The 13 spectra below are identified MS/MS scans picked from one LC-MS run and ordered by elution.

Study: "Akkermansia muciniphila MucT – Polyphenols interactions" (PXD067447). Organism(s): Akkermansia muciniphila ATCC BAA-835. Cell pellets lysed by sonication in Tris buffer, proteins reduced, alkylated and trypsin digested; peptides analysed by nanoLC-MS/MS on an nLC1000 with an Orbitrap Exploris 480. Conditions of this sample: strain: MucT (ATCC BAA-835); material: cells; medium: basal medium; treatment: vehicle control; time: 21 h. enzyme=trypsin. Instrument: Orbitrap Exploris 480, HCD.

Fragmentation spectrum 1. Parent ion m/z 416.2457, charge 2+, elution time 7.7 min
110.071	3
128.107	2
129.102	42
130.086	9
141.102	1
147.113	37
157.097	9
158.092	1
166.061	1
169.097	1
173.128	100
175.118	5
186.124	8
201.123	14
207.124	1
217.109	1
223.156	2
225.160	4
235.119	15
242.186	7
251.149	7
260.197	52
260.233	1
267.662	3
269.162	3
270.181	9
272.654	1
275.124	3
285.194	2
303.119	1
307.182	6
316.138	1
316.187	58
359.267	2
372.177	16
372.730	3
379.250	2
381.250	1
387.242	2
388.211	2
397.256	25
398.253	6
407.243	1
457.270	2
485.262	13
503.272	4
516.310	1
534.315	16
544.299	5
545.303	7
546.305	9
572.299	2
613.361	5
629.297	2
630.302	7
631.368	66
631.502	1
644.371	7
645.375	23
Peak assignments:
147.113,y1
260.197,y2
397.256,y3
534.315,y4
267.662,y4²⁺
631.368,y5
316.187,y5²⁺
372.730,y6²⁺
201.123,b2
572.299,b5
129.102,y1-H2O
130.086,y1-NH3
242.186,y2-H2O
173.128,a2
270.181,a3
544.299,a5
407.243,parent-H2O²⁺
207.124,internal PH-CO
223.156,internal HL-CO
235.119,internal PH
251.149,internal HL
275.124,internal HH
372.177,internal PHH
388.211,internal HHL
485.262,internal LPHH
110.071,immonium H
First choice: SLPHHLK, 99%
Calculated mass: 830.4763 Da
Share of listed intensity explained: 80%
Measured neutral mass: 830.477 Da

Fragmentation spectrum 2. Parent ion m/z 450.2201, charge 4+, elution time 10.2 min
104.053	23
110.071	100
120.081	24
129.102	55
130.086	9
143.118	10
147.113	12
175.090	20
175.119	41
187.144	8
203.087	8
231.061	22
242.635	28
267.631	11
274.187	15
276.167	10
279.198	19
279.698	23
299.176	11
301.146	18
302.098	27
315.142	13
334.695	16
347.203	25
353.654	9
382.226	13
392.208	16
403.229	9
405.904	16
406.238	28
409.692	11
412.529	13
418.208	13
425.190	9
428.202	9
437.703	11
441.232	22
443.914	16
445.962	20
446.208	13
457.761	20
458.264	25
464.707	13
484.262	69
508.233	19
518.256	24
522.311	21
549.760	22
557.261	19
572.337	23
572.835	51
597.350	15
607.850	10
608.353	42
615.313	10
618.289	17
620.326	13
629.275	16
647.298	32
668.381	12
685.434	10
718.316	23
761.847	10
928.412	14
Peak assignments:
175.119,y1
274.187,y2
403.229,y3
518.256,y4
647.298,y5
928.412,y8
464.707,y8²⁺
549.760,y10²⁺
618.289,y11²⁺
412.529,y11³⁺
761.847,y14²⁺
508.233,y14³⁺
557.261,y15³⁺
276.167,b2
445.962,parent-NH3⁴⁺
110.071,immonium H
120.081,immonium F
446.208,parent-NH3⁴⁺ iso1
First choice: KFSEAHGISGHEDEVR, 99%
Calculated mass: 1796.8442 Da
Share of listed intensity explained: 32%
Measured neutral mass: 1796.851 Da

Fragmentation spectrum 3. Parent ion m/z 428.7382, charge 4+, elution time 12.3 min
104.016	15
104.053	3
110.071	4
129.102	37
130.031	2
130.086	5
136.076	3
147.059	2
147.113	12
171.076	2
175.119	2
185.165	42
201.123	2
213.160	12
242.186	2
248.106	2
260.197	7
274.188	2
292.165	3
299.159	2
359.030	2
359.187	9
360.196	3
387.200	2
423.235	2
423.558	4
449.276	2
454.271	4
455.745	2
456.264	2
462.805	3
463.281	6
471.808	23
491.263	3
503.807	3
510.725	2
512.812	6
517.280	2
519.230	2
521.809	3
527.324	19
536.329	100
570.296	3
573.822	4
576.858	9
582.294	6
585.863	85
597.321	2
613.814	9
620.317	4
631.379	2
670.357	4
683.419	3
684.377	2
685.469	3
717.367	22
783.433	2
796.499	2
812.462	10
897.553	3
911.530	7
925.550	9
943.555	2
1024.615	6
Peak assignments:
175.119,y1
455.745,y7²⁺
491.263,y8²⁺
570.296,y10²⁺
613.814,y11²⁺
670.357,y12²⁺
104.053,immonium M
110.071,immonium H
First choice: MKIISGTAHRELAER, 90%
Calculated mass: 1710.9199 Da
Share of listed intensity explained: 5%
Measured neutral mass: 1710.924 Da

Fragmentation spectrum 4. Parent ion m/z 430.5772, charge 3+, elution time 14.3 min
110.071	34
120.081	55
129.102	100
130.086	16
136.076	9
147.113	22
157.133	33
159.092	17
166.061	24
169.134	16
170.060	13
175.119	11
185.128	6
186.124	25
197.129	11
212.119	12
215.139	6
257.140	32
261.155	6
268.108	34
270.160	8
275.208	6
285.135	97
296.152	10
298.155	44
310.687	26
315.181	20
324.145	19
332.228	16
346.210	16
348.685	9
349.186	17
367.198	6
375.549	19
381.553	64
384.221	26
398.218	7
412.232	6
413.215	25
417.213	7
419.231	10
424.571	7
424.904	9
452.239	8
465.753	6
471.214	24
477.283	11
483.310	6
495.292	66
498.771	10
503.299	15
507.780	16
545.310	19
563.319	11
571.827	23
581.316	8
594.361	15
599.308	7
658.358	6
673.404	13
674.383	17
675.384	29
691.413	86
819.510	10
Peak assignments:
147.113,y1
275.208,y2
332.228,y3
495.292,y4
594.361,y5
691.413,y6
346.210,y6²⁺
819.510,y7
503.299,y8²⁺
571.827,y9²⁺
381.553,y9³⁺
285.135,b2
471.214,b3
599.308,b4
348.685,b5²⁺
398.218,b6²⁺
129.102,y1-H2O
130.086,y1-NH3
477.283,y4-H2O
674.383,y6-NH3
563.319,y9-NH3²⁺
257.140,a2
424.571,parent-H2O³⁺
424.904,parent-NH3³⁺
169.134,internal PV-CO
186.124,internal GK
197.129,internal PV
296.152,internal HW-CO
315.181,internal WK
324.145,internal HW
349.186,internal YGK
412.232,internal WKP
417.213,internal PVYG
452.239,internal HWK
545.310,internal PVYGK
110.071,immonium H
120.081,immonium F
136.076,immonium Y
159.092,immonium W
First choice: FHWKPVYGKK, 99%
Calculated mass: 1288.7081 Da
Share of listed intensity explained: 70%
Measured neutral mass: 1288.710 Da

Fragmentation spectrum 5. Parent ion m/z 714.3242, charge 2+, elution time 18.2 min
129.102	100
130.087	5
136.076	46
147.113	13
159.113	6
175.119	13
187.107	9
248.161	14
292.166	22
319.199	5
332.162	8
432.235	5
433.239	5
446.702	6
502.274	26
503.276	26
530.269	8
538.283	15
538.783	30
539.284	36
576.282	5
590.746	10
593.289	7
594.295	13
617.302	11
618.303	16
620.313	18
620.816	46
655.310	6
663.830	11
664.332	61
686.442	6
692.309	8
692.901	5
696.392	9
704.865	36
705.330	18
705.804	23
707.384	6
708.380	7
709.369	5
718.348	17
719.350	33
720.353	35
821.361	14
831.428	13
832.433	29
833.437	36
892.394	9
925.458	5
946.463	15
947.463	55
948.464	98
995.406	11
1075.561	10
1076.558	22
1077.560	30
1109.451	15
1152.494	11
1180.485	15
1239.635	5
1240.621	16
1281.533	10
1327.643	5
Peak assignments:
147.113,y1
248.161,y2
319.199,y3
433.239,y4
432.235,b4
821.361,b7
892.394,b8
446.702,b8²⁺
995.406,b9
1109.451,b10
1180.485,b11
590.746,b11²⁺
1281.533,b12
129.102,y1-H2O
130.087,y1-NH3
1152.494,a11
705.804,parent-NH3²⁺
First choice: RGAFMEEACNATK, 90%
Calculated mass: 1426.6333 Da
Share of listed intensity explained: 22%
Measured neutral mass: 1426.634 Da

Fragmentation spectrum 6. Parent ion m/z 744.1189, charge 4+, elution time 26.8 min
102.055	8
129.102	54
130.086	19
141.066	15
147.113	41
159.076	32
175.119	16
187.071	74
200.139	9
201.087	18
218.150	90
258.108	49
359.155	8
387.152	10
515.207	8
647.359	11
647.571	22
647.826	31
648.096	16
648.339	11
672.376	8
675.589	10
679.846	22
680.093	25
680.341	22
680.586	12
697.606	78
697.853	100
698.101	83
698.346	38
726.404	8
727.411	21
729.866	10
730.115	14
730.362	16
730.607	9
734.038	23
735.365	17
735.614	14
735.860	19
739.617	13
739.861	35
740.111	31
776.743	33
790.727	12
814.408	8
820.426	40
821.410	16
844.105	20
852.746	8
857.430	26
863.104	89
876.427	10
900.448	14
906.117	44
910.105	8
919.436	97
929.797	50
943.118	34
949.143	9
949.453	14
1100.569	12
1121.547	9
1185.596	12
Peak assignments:
147.113,y1
218.150,y2
647.359,y18³⁺
1100.569,y20²⁺
734.038,y20³⁺
776.743,y21³⁺
820.426,y22³⁺
844.105,y23³⁺
863.104,y24³⁺
906.117,y25³⁺
679.846,y25⁴⁺
929.797,y26³⁺
697.606,y26⁴⁺
729.866,y27⁴⁺
187.071,b2
258.108,b3
387.152,b4
515.207,b6
1185.596,b22²⁺
790.727,b22³⁺
852.746,b24³⁺
876.427,b25³⁺
919.436,b26³⁺
943.118,b27³⁺
129.102,y1-H2O
130.086,y1-NH3
200.139,y2-H2O
814.408,y8-NH3
949.453,b18-H2O²⁺
159.076,a2
359.155,a4
739.617,parent-H2O⁴⁺
739.861,parent-NH3⁴⁺
201.087,internal EA
102.055,immonium E
680.093,y25⁴⁺ iso1
680.341,y25⁴⁺ iso2
680.586,y25⁴⁺ iso3
697.853,y26⁴⁺ iso1
698.101,y26⁴⁺ iso2
698.346,y26⁴⁺ iso3
730.115,y27⁴⁺ iso1
730.362,y27⁴⁺ iso2
730.607,y27⁴⁺ iso3
740.111,parent-NH3⁴⁺ iso1
First choice: GEAEGAMKMEIARQEVNANLARGEAEAK, 90%
Calculated mass: 2972.4444 Da
Share of listed intensity explained: 83%
Measured neutral mass: 2972.446 Da

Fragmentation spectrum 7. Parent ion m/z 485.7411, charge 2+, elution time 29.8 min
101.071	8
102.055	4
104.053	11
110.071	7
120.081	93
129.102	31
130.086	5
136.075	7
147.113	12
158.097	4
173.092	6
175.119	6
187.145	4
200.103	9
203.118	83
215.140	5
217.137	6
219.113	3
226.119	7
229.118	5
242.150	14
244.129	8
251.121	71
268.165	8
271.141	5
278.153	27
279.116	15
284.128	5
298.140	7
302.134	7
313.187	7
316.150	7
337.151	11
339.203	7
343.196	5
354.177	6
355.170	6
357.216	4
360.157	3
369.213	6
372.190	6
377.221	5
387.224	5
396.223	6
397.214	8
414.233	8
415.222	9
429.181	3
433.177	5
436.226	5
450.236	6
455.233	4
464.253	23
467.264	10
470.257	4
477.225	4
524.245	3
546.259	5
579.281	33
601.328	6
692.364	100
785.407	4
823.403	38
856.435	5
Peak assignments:
147.113,y1
278.153,y2
377.221,y3
464.253,y4
579.281,y5
692.364,y6
823.403,y7
279.116,b2
129.102,y1-H2O
130.086,y1-NH3
251.121,a2
477.225,parent-NH3²⁺
229.118,internal ID
298.140,internal IDS-H2O
302.134,internal DSV
316.150,internal IDS
360.157,internal MID
433.177,internal DSVM
104.053,immonium M
120.081,immonium F
First choice: FMIDSVMK, 99%
Calculated mass: 969.4664 Da
Share of listed intensity explained: 59%
Measured neutral mass: 969.468 Da

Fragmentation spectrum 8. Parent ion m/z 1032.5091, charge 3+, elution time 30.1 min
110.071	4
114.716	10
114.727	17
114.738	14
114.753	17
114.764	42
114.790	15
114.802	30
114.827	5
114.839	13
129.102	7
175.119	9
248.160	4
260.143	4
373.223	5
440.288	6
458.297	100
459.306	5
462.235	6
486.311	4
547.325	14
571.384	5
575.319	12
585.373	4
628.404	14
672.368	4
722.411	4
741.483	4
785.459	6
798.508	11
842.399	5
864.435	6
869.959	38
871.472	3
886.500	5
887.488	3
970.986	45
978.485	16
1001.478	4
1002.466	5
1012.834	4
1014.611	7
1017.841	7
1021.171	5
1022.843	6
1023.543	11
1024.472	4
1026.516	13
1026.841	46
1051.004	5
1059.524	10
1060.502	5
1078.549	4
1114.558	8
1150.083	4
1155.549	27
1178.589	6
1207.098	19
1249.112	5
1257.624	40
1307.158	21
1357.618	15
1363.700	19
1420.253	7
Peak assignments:
175.119,y1
978.485,y9
869.959,y15²⁺
970.986,y17²⁺
1249.112,y22²⁺
842.399,b7
1155.549,b10
1357.618,b12
864.435,b15²⁺
1059.524,b18²⁺
462.235,b8-H2O²⁺
1001.478,b17-NH3²⁺
1051.004,b18-NH3²⁺
1026.516,parent-H2O³⁺
1026.841,parent-NH3³⁺
110.071,immonium H
First choice: FASHRNEVVDSDTLRYQVPGGMLSNFR, 90%
Calculated mass: 3094.5043 Da
Share of listed intensity explained: 31%
Measured neutral mass: 3094.505 Da

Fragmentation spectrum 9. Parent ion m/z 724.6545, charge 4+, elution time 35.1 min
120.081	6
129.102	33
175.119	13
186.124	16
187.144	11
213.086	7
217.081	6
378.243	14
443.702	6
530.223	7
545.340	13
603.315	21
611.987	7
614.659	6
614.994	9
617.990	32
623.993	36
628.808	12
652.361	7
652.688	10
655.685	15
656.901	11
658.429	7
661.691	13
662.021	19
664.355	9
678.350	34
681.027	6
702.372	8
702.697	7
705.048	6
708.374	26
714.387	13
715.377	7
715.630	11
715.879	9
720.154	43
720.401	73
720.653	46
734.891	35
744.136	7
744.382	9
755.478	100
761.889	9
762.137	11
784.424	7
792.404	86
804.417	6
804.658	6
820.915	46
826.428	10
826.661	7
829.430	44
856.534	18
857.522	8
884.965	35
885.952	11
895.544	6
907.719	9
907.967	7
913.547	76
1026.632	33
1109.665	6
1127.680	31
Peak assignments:
175.119,y1
545.340,y5
658.429,y6
755.478,y7
378.243,y7²⁺
856.534,y8
913.547,y9
1026.632,y10
1127.680,y11
656.901,y13²⁺
530.223,b4
443.702,b7²⁺
628.808,b11²⁺
678.350,b12²⁺
734.891,b13²⁺
792.404,b14²⁺
820.915,b15²⁺
884.965,b16²⁺
623.993,b17³⁺
661.691,b18³⁺
714.387,b20³⁺
784.424,b22³⁺
895.544,y9-H2O
1109.665,y11-H2O
720.154,parent-H2O⁴⁺
720.401,parent-NH3⁴⁺
186.124,internal GK
662.021,b18³⁺ iso1
720.653,parent-NH3⁴⁺ iso1
First choice: REEDRAEILSGVLDGKTLGTPIAISVR, 99%
Calculated mass: 2894.5825 Da
Share of listed intensity explained: 68%
Measured neutral mass: 2894.589 Da

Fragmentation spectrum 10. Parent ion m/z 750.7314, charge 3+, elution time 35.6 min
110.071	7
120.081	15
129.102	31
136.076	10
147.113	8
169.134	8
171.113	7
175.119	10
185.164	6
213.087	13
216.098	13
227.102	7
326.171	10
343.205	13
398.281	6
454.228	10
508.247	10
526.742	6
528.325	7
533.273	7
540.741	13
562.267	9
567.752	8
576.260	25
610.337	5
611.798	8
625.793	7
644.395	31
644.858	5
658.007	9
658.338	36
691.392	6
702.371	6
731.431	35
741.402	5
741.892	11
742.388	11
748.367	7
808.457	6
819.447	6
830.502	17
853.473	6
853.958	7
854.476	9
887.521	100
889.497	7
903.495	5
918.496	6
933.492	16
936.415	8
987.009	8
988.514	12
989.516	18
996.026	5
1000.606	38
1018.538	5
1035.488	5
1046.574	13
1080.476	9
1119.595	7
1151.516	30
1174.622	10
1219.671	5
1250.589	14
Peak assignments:
147.113,y1
644.395,y6
731.431,y7
830.502,y8
887.521,y9
1000.606,y10
216.098,b2
1080.476,b10
540.741,b10²⁺
1151.516,b11
576.260,b11²⁺
1250.589,b12
625.793,b12²⁺
129.102,y1-H2O
567.752,b11-NH3²⁺
171.113,internal AV
120.081,immonium F
First choice: SQGMSQKDFAAVLGVSPSTLVK, 90%
Calculated mass: 2249.1726 Da
Share of listed intensity explained: 49%
Measured neutral mass: 2249.172 Da

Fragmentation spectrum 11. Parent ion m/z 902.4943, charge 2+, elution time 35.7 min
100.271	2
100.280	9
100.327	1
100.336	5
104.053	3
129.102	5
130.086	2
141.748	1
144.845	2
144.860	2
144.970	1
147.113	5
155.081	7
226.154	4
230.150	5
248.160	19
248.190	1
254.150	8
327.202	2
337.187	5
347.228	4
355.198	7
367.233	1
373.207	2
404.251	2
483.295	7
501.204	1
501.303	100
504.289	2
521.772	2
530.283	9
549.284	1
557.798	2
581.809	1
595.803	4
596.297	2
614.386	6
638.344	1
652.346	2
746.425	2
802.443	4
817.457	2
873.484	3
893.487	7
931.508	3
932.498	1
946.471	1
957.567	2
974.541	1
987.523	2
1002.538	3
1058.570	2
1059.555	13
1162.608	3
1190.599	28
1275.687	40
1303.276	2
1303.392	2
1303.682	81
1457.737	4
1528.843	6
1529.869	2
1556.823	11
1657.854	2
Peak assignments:
147.113,y1
248.160,y2
347.228,y3
404.251,y4
501.303,y5
614.386,y6
802.443,y8
873.484,y9
987.523,y10
1058.570,y11
504.289,b4
746.425,b6
817.457,b7
931.508,b8
1002.538,b9
1059.555,b10
530.283,b10²⁺
1190.599,b11
595.803,b11²⁺
1303.682,b12
652.346,b12²⁺
1556.823,b15
1657.854,b16
129.102,y1-H2O
130.086,y1-NH3
230.150,y2-H2O
483.295,y5-H2O
521.772,b10-NH3²⁺
974.541,a9
1162.608,a11
1275.687,a12
893.487,parent-H2O²⁺
155.081,internal PG
254.150,internal PGV
355.198,internal PGVT
367.233,internal IPGV
104.053,immonium M
First choice: ISFRELANAGMIPGVTK, 99%
Calculated mass: 1802.9713 Da
Share of listed intensity explained: 86%
Measured neutral mass: 1802.974 Da

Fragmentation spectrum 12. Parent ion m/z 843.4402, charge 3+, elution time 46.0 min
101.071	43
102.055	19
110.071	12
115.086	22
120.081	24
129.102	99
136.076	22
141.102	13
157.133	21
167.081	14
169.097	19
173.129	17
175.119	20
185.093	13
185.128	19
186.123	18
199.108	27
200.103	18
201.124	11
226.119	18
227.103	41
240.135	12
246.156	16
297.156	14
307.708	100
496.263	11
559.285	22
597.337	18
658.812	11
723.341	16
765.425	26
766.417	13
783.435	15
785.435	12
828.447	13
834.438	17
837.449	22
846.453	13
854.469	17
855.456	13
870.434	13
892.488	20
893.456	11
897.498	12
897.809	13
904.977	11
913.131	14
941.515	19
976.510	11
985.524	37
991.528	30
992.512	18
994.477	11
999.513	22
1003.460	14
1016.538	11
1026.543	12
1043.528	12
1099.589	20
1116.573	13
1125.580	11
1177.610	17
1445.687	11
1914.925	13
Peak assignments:
175.119,y1
307.708,y5²⁺
892.488,y16²⁺
985.524,y17²⁺
1099.589,y19²⁺
559.285,b5
1003.460,b8
658.812,b11²⁺
1445.687,b12
723.341,b12²⁺
1914.925,b17
1177.610,b21²⁺
783.435,y7-NH3
976.510,y17-H2O²⁺
837.449,parent-H2O³⁺
102.055,immonium E
First choice: SSRIDWEELEAELVAADIGIRR, 90%
Calculated mass: 2527.3031 Da
Share of listed intensity explained: 29%
Measured neutral mass: 2527.299 Da

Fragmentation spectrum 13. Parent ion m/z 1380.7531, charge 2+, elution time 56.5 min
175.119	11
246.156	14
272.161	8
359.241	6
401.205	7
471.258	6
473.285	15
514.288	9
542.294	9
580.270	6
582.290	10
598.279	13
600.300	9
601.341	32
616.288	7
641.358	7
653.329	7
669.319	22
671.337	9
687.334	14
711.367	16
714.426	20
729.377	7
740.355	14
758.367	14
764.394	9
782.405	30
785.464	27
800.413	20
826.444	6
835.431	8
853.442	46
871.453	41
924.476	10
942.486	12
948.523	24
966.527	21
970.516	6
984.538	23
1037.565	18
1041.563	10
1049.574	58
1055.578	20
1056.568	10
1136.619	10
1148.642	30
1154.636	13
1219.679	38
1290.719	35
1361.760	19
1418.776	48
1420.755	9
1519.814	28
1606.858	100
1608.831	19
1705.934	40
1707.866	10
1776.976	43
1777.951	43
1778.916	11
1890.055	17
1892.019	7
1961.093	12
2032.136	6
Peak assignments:
175.119,y1
246.156,y2
359.241,y3
473.285,y4
601.341,y5
714.426,y6
785.464,y7
948.523,y8
1049.574,y9
1148.642,y10
1219.679,y11
1290.719,y12
1361.760,y13
1418.776,y14
1519.814,y15
1606.858,y16
1705.934,y17
1776.976,y18
1890.055,y19
1961.093,y20
2032.136,y21
272.161,b3
514.288,b5
729.377,b8
800.413,b9
871.453,b10
984.538,b11
1055.578,b12
1154.636,b13
711.367,b8-H2O
782.405,b9-H2O
853.442,b10-H2O
966.527,b11-H2O
1037.565,b12-H2O
1136.619,b13-H2O
401.205,internal ASLE
First choice: IASLEGGTAALAVSTGAAAVTYAIQNIAR, 99%
Calculated mass: 2759.4818 Da
Share of listed intensity explained: 74%
Measured neutral mass: 2759.492 Da